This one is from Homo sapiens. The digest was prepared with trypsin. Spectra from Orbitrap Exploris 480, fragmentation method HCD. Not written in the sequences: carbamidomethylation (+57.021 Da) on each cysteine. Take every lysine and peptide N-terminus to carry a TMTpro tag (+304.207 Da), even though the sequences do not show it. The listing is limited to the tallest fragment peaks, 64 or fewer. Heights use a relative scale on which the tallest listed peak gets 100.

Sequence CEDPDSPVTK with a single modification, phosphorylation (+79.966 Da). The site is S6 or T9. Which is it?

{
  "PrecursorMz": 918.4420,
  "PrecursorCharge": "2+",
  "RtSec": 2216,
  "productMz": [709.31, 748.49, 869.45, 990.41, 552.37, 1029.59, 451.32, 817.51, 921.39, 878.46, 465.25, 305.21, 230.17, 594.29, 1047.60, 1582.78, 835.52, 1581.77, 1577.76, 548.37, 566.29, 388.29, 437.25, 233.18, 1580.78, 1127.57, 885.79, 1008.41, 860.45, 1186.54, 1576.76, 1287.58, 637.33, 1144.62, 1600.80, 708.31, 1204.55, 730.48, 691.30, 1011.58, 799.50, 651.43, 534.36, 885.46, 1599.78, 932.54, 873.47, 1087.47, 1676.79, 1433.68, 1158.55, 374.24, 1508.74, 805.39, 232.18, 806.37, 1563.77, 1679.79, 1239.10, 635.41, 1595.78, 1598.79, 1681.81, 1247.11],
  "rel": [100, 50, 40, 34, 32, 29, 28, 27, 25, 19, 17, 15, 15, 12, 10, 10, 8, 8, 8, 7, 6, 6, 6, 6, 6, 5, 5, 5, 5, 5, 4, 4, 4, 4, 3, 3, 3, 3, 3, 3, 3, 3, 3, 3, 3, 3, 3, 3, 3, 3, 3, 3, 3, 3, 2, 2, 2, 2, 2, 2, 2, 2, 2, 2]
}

The signal assigned to y2+ at 552.37, y3+ at 651.43 and y4+ at 748.49 is compatible with S6 and not with T9. The modification lies on S6, hence CEDPDS(ph)PVTK.

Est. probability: 99%
Peak labels: tag ion 305.21, a1+ 437.25, y1+ 451.32, b1+ 465.25, y2-H2O+ 534.36, y2+ 552.37, a2+ 566.29, b2+ 594.29, y9-H3PO4++ 637.33, y3+ 651.43, b3-H2O+ 691.30, b3+ 709.31, y4-H2O+ 730.48, y4+ 748.49, b4+ 806.37, y5-H3PO4+ 817.51, precursor-H3PO4++ 869.45, b5+ 921.39, y6-H3PO4+ 932.54, b6-H3PO4+ 990.41, y7-H3PO4+ 1029.59, b7-H3PO4+ 1087.47, y7+ 1127.57, y8-H3PO4+ 1144.62, b8-H3PO4+ 1186.54, b9-H3PO4+ 1287.58